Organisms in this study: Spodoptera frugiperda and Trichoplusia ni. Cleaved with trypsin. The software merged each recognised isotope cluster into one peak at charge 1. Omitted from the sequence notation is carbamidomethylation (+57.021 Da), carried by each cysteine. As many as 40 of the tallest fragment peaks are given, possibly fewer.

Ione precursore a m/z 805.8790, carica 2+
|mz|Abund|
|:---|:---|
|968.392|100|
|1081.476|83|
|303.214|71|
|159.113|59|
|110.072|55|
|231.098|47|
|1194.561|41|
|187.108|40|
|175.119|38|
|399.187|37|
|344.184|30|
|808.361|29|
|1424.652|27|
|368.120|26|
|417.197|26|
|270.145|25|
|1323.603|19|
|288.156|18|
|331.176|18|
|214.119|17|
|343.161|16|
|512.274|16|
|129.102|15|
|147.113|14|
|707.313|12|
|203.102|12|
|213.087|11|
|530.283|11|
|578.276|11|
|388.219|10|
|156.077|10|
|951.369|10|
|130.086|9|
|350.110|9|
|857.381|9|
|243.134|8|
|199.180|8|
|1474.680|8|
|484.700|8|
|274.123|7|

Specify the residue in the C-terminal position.
That is arginine (R).

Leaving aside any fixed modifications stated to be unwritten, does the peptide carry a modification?
No modification to report.

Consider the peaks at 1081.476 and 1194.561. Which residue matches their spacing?
For a gap of 113.085, the match is leucine or isoleucine (L/I), with residue mass 113.084.

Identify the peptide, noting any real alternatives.
SVTELICTECDKR
Confidence: 99%

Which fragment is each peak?
a2: 159.11
y1: 175.12
b2: 187.11
internal-TE-CO: 203.10
internal-TE-H2O: 213.09
internal-TE: 231.10
internal-EL: 243.13
b3-H2O: 270.15
internal-IC: 274.12
b3: 288.16
y2: 303.21
internal-TEL: 344.18
b4-H2O: 399.19
b4: 417.20
y7++: 484.70
b5-H2O: 512.27
b5: 530.28
y4: 578.28
y5: 707.31
y6: 808.36
y7-NH3: 951.37
y7: 968.39
y8: 1081.48
y9: 1194.56
y10: 1323.60
y11: 1424.65